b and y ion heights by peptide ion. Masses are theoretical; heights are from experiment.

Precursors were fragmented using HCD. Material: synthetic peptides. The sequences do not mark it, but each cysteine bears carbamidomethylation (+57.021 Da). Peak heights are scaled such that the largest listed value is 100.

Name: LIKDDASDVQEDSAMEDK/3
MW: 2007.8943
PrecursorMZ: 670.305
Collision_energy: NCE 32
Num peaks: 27
147.113 14 y1
227.175 15 b2
262.140 36 y2
328.684 2 b6++
355.270 2 b3
391.182 24 y3
429.714 24 b8++
470.297 5 b4
479.248 4 b9++
522.223 34 y4
526.714 3 y9++
543.277 6 b10++
576.248 1 y10++
585.324 7 b5
593.260 20 y5
656.361 12 b6
680.292 41 y6
743.393 8 b7
795.319 50 y7
858.420 100 b8
891.870 3 y16++
924.362 69 y8
957.489 19 b9
1052.420 25 y9
1085.547 3 b10
1151.489 2 y10
1266.515 1 y11

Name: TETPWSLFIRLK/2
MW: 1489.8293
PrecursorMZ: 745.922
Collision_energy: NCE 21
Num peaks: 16
147.113 4 y1
231.098 13 b2
260.197 3 y2
332.145 17 b3
416.298 10 y3
529.382 8 y4
580.353 94 y9++
630.877 100 y10++
672.869 3 b11++
676.450 13 y5
789.535 7 y6
815.393 2 b7
876.567 8 y7
1159.699 23 y9
1260.746 4 y10
1344.731 3 b11

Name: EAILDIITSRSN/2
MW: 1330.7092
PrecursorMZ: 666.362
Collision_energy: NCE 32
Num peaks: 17
133.061 2 y1
201.087 58 b2
220.093 3 y2
314.171 42 b3
376.194 5 y3
427.255 3 b4
463.226 18 y4
542.282 19 b5
564.274 61 y5
655.366 5 b6
677.358 87 y6
790.442 54 y7
905.469 100 y8
1018.553 71 y9
1112.631 3 b10
1131.637 9 y10
1199.663 1 b11

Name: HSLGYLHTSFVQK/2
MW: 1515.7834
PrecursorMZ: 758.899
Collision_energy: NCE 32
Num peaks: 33
147.113 17 y1
225.098 100 b2
275.171 29 y2
338.182 15 b3
374.240 16 y3
395.204 8 b4
404.709 8 b7++
423.727 1 y7++
455.233 11 b8++
498.749 17 b9++
521.308 9 y4
558.267 26 b5
572.283 27 b10++
590.311 5 y10++
608.340 18 y5
621.817 13 b11++
646.854 4 y11++
671.351 25 b6
685.846 12 b12++
690.370 11 y12++
709.388 23 y6
808.410 12 b7
846.447 22 y7
909.458 6 b8
959.531 11 y8
996.490 5 b9
1122.594 5 y9
1143.558 10 b10
1179.616 23 y10
1242.627 15 b11
1292.700 22 y11
1370.685 3 b12
1379.732 18 y12

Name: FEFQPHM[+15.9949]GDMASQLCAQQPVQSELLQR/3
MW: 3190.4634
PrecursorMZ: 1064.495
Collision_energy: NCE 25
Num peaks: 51
175.119 5 y1
277.118 6 b2
303.178 6 y2
416.262 5 y3
424.187 2 b3
437.243 1 y7++
529.346 6 y4
535.304 13 y9++
552.245 4 b4
599.333 3 y10++
654.263 1 b11++
658.388 3 y5
663.362 2 y11++
697.779 1 b12++
698.881 1 y12++
745.420 13 y6
761.808 7 b13++
778.896 2 y13++
786.357 2 b6
818.350 7 b14++
835.438 2 y14++
873.479 12 y7
898.365 5 b15++
899.467 1 y15++
933.392 2 b7
933.884 5 b16++
972.547 4 y8
978.502 2 y17++
997.913 8 b17++
1061.943 14 b18++
1069.600 100 y9
1105.441 1 b9
1110.469 1 b19++
1160.003 2 b20++
1197.659 19 y10
1224.032 1 b21++
1236.481 2 b10
1307.518 5 b11
1320.620 3 y23++
1325.717 9 y11
1388.612 1 b24++
1394.550 3 b12
1396.754 8 y12
1458.183 1 y25++
1522.609 5 b13
1556.785 7 y13
1635.693 8 b14
1669.869 1 y14
1795.724 2 b15
1866.761 3 b16
1994.819 2 b17

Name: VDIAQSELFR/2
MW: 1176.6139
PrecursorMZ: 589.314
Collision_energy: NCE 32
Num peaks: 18
175.119 9 y1
215.103 28 b2
322.187 8 y2
328.187 22 b3
390.206 3 y6++
399.224 6 b4
425.725 1 y7++
435.271 9 y3
482.267 2 y8++
527.282 1 b5
564.314 10 y4
614.314 1 b6
651.346 55 y5
743.357 1 b7
779.405 64 y6
850.442 100 y7
963.526 27 y8
1078.553 22 y9

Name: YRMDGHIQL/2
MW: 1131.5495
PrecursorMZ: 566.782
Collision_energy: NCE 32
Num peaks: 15
132.102 3 y1
260.160 14 y2
320.172 2 b2
373.245 3 y3
380.663 88 b6++
437.205 23 b7++
451.212 1 b3
485.250 1 y8++
501.235 36 b8++
566.239 18 b4
623.261 17 b5
760.320 100 b6
813.392 1 y7
873.404 36 b7
1001.462 1 b8

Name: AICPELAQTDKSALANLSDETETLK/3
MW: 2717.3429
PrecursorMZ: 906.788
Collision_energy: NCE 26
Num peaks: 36
147.113 3 y1
185.128 12 b2
260.197 2 y2
345.159 38 b3
361.245 5 y3
490.287 2 y4
571.254 9 b5
591.335 5 y5
610.804 1 y11++
657.822 2 b12++
684.339 8 b6
693.340 6 b13++
720.377 7 y6
835.404 10 y7
842.422 3 b16++
883.434 4 b8
898.964 4 b17++
918.465 3 y17++
922.436 43 y8
942.480 1 b18++
982.495 6 y18++
1018.013 13 y19++
1035.520 13 y9
1074.555 10 y20++
1139.076 4 y21++
1149.563 19 y10
1187.603 100 y22++
1220.600 15 y11
1267.618 20 y23++
1314.636 1 b12
1333.685 6 y12
1385.673 4 b13
1404.722 2 y13
1491.754 4 y14
1498.757 1 b14
1619.849 2 y15

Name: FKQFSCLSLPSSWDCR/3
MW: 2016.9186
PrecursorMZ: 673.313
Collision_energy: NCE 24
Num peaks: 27
175.119 1 y1
276.171 3 b2
335.150 12 y2
362.148 1 y5++
399.684 2 b6++
404.229 1 b3
450.177 4 y3
454.190 100 y7++
456.226 4 b7++
499.742 9 b8++
510.732 8 y8++
551.298 2 b4
556.284 5 b9++
604.810 1 b10++
636.256 7 y4
638.330 2 b5
648.326 1 b11++
723.288 13 y5
798.360 3 b6
810.320 14 y6
842.395 1 b14++
907.373 100 y7
911.444 4 b7
998.476 15 b8
1020.457 3 y8
1107.489 4 y9
1111.560 27 b9

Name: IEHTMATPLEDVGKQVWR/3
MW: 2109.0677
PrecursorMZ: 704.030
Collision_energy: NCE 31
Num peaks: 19
175.119 100 y1
243.134 26 b2
361.198 12 y2
380.193 41 b3
436.759 20 y7++
441.213 11 b8++
494.272 13 y8++
558.793 15 y9++
588.325 50 y4
663.862 83 y11++
714.386 12 y12++
716.420 12 y5
773.442 92 y6
784.366 36 b7
815.424 40 y14++
872.510 36 y7
987.537 35 y8
1116.580 42 y9
1326.716 42 y11